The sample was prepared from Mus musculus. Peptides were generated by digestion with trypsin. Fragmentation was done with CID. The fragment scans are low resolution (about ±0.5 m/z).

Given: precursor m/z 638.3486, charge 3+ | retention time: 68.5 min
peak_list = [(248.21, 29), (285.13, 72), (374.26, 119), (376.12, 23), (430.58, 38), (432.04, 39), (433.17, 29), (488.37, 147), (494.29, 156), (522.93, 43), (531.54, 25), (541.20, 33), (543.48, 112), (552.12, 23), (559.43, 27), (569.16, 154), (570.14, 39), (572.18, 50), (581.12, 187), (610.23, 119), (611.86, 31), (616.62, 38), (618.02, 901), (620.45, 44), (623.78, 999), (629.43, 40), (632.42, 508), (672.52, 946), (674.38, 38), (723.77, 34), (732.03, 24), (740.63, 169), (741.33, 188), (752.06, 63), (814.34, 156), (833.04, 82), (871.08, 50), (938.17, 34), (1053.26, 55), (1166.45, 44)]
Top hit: [TMT6plex]-GLPLHLDSVDAVYER [very strong, 99%]
Elemental formula: C83[13C]4H138N21[15N]O26 | Theoretical neutral mass: 1912.0257 Da | Mass error: -0.9 ppm | Matched intensity: 27% | Cleavages seen: 8 of 14 | Species: Mus musculus | Measured neutral mass: 1912.024 Da | Residues whose order the peaks leave open: L2-L4, S8-V9, D10-A11, Y13-R15
Identified fragments: 374.26 -> b5++, 430.58 -> b6++, 488.37 -> b7++, 572.18 -> b9-H2O++, 581.12 -> b9++, 610.23 -> b4, 632.42 -> precursor-H2O+++, 674.38 -> b11++, 723.77 -> b12++, 752.06 -> y6, 814.34 -> y14++, 938.17 -> y8, 1053.26 -> y9, 1166.45 -> y10